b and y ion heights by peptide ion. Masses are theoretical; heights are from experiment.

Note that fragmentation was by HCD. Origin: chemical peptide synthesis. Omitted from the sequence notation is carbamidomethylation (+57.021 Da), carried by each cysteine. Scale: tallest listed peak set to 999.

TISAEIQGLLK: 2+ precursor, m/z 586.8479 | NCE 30
147.113 32 y1
215.139 257 b2
260.197 32 y2
302.171 35 b3
373.208 11 b4
373.281 10 y3
430.302 69 y4
436.266 3 y8++
479.782 6 y9++
502.251 15 b5
536.324 3 y10++
558.361 61 y5
671.445 99 y6
800.488 114 y7
871.525 104 y8
958.557 999 y9
1071.641 8 y10

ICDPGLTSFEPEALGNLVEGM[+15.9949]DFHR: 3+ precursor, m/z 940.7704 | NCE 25
175.119 53 y1
274.122 409 b2
312.178 24 y2
389.149 699 b3
389.669 15 y6++
454.190 18 y7++
459.246 41 y3
486.202 16 b4
503.724 47 y8++
543.223 100 b5
560.266 21 y9++
574.273 25 y4
617.288 27 y10++
645.798 47 y11++
656.307 320 b6
702.340 28 y12++
721.309 9 y5
737.859 26 y13++
757.355 163 b7
778.330 112 y6
802.380 11 y14++
844.387 66 b8
850.907 341 y15++
907.373 165 y7
915.428 99 y16++
988.962 115 y17++
991.455 32 b9
1006.441 135 y8
1032.478 299 y18++
1083.002 559 y19++
1119.525 42 y9
1120.498 96 b10
1139.544 65 y20++
1168.055 118 y21++
1216.581 999 y22++
1233.568 35 y10
1274.095 432 y23++
1290.590 104 y11
1323.596 5 b24++
1346.593 13 b12
1354.110 35 y24++
1403.674 27 y12
1417.630 20 b13
1474.711 16 y13
1530.714 11 b14
1700.806 54 y15
1701.779 48 b16
1829.849 7 y16

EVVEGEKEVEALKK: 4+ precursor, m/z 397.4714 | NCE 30
147.113 677 y1
229.118 364 b2
230.168 140 y4++
275.208 329 y2
377.552 255 y10+++
388.292 179 y3
420.566 125 y11+++
453.589 108 y12+++
459.329 512 y4
472.792 209 y8++
565.824 999 y10++
588.372 298 y5
630.346 843 y11++
687.440 141 y6
816.483 182 y7

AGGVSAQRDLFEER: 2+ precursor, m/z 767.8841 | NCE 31
175.119 706 y1
186.087 130 b3
285.156 41 b4
304.162 999 y2
433.204 43 y3
580.273 150 y4
616.307 37 b12++
625.810 40 y10++
675.344 47 y11++
693.357 640 y5
703.855 38 y12++
727.385 39 b8
732.365 32 y13++
808.384 176 y6
842.411 634 b9
955.496 146 b10
1102.564 206 b11
1231.607 771 b12
1360.649 311 b13